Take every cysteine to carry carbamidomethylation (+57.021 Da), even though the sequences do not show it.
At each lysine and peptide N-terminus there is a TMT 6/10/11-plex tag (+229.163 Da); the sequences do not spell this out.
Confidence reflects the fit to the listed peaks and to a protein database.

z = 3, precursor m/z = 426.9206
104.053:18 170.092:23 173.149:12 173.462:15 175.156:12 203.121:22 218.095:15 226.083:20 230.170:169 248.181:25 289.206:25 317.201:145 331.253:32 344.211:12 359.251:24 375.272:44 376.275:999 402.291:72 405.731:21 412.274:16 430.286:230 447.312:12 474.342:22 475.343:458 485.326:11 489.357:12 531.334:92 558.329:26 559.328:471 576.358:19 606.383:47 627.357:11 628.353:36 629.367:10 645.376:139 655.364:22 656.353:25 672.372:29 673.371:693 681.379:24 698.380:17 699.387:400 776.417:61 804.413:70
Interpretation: SLENMVK
Confidence: 99%
Modified residues: only the fixed ones; Molecular formula: C50[13C]8H101N11[15N]2O16S; Monoisotopic mass: 1277.7419 Da; Precursor error: -1.5 ppm; Backbone bonds with an ion: 6 of 6; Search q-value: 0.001; Protein match: Protein DJ-1 homolog A (DJ1A, Q9FPF0); Organism: Arabidopsis thaliana; Neutral mass: 1277.740 Da; Residues whose order the peaks leave open: none
Ion assignments:
| m/z | ion |
|---|---|
| 104.053 | Imm-M |
| 230.170 | intact tag |
| 289.206 | a1 |
| 317.201 | b1 |
| 359.251 | y1-NH3 |
| 376.275 | y1 |
| 402.291 | a2 |
| 412.274 | b2-H2O |
| 430.286 | b2 |
| 475.343 | y2 |
| 531.334 | a3 |
| 559.328 | b3 |
| 606.383 | y3 |
| 645.376 | a4 |
| 655.364 | b4-H2O |
| 673.371 | b4 |
| 776.417 | a5 |
| 804.413 | b5 |

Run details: Species of origin: Arabidopsis thaliana. Recorded for this sample: material: seedling. The proteins were cleaved with trypsin. Measured on Q Exactive (HCD).